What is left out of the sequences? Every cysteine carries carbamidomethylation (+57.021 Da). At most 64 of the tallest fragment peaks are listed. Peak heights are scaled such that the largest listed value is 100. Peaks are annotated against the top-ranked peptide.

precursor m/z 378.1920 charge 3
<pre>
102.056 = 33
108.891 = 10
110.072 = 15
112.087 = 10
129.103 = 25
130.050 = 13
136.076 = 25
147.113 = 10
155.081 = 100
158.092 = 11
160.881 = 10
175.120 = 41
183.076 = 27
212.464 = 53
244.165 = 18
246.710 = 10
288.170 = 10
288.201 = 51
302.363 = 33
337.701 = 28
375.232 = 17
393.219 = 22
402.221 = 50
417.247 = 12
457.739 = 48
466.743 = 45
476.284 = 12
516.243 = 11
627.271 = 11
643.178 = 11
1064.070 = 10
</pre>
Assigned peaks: 102.056: a1, 112.087: imm(R-NH3), 158.092: y1-NH3, 175.120: y1, 183.076: b2-H2O, 288.201: y2, 337.701: y5²⁺, 393.219: y6-H2O²⁺, 402.221: y6²⁺, 417.247: y3, 457.739: y7-H2O²⁺, 466.743: y7²⁺, 516.243: EERT internal
First choice: EAEERTELR
Probability correct: 0.99
Chemical formula: C45H77N15O19; Monoisotopic mass: 1131.5520 Da; Intensity explained: 50%; Source protein: Ubiquinone biosynthesis protein COQ4, mitochondrial (COQ4, O13525); Position in protein: 62-70; Species: Saccharomyces cerevisiae; Precursor neutral mass: 1131.554 Da

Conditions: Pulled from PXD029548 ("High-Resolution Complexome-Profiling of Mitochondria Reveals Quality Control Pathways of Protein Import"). Species: Saccharomyces cerevisiae. The sample: material: isolated mitochondria; extract: digitonin-solubilised protein complexes, blue native gel slice; fraction: gel slice 113. Peptides were generated by digestion with trypsin. Analysis was carried out on Orbitrap Exploris 480.